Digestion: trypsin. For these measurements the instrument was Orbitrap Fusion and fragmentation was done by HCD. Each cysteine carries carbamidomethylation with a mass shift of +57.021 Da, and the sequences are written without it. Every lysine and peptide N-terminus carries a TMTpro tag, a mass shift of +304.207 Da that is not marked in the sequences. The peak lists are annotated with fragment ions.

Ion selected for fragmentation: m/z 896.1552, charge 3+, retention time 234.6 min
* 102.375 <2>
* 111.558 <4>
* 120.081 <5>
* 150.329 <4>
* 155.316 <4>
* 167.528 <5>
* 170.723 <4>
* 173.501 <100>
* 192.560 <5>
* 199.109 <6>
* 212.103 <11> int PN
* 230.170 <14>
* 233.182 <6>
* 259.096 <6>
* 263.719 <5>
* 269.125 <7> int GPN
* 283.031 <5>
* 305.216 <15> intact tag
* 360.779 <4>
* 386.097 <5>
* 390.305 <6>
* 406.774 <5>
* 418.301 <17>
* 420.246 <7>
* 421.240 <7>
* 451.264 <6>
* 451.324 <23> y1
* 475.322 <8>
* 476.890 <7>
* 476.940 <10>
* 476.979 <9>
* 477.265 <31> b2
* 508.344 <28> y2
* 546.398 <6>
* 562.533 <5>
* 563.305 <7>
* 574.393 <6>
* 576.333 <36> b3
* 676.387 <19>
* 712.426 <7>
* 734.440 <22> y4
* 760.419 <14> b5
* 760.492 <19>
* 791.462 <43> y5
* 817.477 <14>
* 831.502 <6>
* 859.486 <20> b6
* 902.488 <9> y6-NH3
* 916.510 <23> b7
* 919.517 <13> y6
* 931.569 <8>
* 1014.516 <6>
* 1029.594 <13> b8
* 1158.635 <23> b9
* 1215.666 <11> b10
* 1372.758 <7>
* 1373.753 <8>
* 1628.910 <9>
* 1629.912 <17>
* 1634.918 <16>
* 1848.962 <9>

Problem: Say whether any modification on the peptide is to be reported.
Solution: No, nothing to report.

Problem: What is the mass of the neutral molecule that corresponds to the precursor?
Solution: Mass (neutral) 2685.444 Da, computed as (m/z − 1.00728) × 3.

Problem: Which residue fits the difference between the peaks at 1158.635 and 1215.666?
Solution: Gap: 57.031 | Match: glycine (G) | Residue mass: 57.021

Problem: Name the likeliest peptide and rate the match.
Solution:
1) GDVPSVGLEGPNIDLQGPEGK (firm)

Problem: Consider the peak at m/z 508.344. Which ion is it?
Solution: m/z 508.344: y2, the last 2 residues (GK), charge 1+.